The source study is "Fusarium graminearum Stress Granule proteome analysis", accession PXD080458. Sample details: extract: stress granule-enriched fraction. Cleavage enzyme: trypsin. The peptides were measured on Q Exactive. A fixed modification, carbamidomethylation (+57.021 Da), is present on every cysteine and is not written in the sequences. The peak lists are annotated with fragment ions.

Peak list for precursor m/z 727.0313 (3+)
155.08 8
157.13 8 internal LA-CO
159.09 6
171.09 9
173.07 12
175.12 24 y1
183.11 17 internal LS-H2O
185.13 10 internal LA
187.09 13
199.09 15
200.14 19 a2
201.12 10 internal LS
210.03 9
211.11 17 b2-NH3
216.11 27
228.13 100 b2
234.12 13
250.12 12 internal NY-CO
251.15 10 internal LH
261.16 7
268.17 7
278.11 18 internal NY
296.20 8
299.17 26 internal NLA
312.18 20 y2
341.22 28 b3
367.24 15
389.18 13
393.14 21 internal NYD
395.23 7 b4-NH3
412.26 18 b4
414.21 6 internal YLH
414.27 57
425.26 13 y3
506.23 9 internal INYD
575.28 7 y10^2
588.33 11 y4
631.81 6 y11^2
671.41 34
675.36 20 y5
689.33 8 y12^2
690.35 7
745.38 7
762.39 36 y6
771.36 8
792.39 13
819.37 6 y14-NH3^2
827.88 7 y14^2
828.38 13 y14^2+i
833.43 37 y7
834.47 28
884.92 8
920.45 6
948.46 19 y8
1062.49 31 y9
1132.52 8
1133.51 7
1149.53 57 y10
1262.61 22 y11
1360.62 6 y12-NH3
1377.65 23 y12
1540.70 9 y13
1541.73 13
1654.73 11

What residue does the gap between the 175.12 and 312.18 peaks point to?
The residue matching the gap of 137.06 is histidine (H), residue mass 137.06.

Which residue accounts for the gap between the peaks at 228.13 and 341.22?
The spacing of 113.09 matches leucine or isoleucine (L/I), whose residue mass is 113.08.

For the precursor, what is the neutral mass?
2178.072 Da = 3 × (m/z − 1.00728).

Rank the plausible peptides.
INLAINYDLSNDASSYLHR [0.99]

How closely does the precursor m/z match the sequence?
Expected m/z 727.0308; deviation +0.7 ppm.

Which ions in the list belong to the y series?
y1, y2, y3, y4, y5, y6, y7, y8, y9, y10, y11, y12, y13 and y14.